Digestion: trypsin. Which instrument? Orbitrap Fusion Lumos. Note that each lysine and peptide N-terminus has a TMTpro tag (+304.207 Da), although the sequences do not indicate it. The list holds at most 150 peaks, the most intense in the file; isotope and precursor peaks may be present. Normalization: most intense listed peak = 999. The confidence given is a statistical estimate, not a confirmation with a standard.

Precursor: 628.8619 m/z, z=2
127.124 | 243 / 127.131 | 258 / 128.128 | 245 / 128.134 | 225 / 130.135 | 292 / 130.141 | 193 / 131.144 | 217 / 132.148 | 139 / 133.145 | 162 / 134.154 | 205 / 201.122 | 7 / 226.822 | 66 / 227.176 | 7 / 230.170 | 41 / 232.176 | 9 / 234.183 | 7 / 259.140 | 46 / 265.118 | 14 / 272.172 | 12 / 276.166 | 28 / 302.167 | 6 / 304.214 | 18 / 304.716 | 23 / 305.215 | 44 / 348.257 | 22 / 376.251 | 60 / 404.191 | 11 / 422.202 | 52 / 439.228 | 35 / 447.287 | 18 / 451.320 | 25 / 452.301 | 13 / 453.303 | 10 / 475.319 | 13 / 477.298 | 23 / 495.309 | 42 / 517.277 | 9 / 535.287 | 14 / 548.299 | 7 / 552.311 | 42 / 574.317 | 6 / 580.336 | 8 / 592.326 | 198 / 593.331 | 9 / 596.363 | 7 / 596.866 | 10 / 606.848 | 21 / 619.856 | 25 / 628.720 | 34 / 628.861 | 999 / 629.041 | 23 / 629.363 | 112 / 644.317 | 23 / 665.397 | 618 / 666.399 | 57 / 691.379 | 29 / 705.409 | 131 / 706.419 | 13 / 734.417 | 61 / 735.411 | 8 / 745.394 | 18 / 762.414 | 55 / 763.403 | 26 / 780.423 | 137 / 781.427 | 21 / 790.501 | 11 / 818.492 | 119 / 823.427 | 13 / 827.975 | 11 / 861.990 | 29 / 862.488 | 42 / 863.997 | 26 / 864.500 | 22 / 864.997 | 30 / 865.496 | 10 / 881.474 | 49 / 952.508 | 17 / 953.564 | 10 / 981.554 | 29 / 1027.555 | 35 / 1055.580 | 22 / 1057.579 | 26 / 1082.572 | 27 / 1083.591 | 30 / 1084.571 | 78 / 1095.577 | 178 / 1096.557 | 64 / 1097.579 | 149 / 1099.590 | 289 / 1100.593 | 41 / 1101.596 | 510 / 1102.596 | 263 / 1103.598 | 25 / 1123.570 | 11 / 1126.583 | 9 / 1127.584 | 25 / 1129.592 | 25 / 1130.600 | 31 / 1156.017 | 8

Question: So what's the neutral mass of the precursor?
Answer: Mass (neutral) 1255.709 Da, computed as (m/z − 1.00728) × 2.

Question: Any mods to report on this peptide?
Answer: Modified: yes (deamidation on N3).

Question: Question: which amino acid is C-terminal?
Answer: R (arginine).

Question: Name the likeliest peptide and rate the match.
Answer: ATN[+0.9840]LLYTR [almost certain]

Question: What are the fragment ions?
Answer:
y2+ 276.166
y3+ 439.228
y4+ 552.311
y5+ 665.397
y6+ 780.423
y7+ 881.474
b1+ 376.251
b2+ 477.298
b3+ 592.326
b4+ 705.409
b5+ 818.492
b6+ 981.554
y2-NH3+ 259.140
y3-NH3+ 422.202
y4-NH3+ 535.287
y6-H2O+ 762.414
y6-NH3+ 763.403
b3-H2O+ 574.317
a1+ 348.257
a5+ 790.501
a6+ 953.564
precursor-H2O++ 619.856
precursor++ 628.861
int. LL 227.176
int. YT 265.118
whole tag 305.215
tag reporter 127.124
tag reporter 127.131
tag reporter 128.128
tag reporter 128.134
tag reporter 130.135
tag reporter 130.141
tag reporter 131.144
tag reporter 132.148
tag reporter 133.145
tag reporter 134.154
b3+ M+1 593.331
precursor++ M+1 629.363
y5+ M+1 666.399
b4+ M+1 706.419
y6+ M+1 781.427

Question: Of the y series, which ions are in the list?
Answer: y2, y3, y4, y5, y6 and y7.

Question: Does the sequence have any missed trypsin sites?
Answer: No site was missed.

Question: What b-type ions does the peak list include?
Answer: b1, b2, b3, b4, b5 and b6.